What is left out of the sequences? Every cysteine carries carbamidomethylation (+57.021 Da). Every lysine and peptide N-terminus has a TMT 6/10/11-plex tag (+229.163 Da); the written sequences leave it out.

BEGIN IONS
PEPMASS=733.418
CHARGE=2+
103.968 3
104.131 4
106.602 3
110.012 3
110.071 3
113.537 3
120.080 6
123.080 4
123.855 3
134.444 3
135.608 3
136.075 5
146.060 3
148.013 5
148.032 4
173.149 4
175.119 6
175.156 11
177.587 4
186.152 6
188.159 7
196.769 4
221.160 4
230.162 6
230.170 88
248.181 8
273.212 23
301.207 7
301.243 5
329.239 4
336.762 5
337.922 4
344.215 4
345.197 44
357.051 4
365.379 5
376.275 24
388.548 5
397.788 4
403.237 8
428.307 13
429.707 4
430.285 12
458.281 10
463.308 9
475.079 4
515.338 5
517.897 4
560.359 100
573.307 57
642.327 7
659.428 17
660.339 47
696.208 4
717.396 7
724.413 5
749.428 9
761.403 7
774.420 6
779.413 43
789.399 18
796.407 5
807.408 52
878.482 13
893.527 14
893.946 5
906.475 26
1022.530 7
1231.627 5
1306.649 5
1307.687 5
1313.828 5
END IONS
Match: DIDSFVPSK [firm]
Modifications: only the fixed ones
Molecular formula: C61[13C]8H110N12[15N]2O20
Calculated monoisotopic mass: 1464.8230 Da
Bonds covered: 8 of 8
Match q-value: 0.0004
Protein: Dihydrolipoyllysine-residue acetyltransferase component of pyruvate dehydrogenase complex, mitochondrial (Dlat, Q8BMF4)
Species: Mus musculus
Explained peaks: 376.275: y1, 463.308: y2, 560.359: y3, 659.428: y4, 893.527: y6, 345.197: b1, 458.281: b2, 573.307: b3, 660.339: b4, 807.408: b5, 906.475: b6, 642.327: b4-H2O, 789.399: b5-H2O, 430.285: a2, 779.413: a5, 878.482: a6, 724.413: precursor-H2O^2, 120.080: imm. F, 230.170: tag ion

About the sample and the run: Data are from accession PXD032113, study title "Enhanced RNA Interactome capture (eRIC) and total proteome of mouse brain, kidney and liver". The sample originates from Mus musculus. Conditions of this sample: strain: C57BL/6J; genotype: wild type. Enzyme used for proteolysis: trypsin. Source instrument: Orbitrap Fusion Lumos.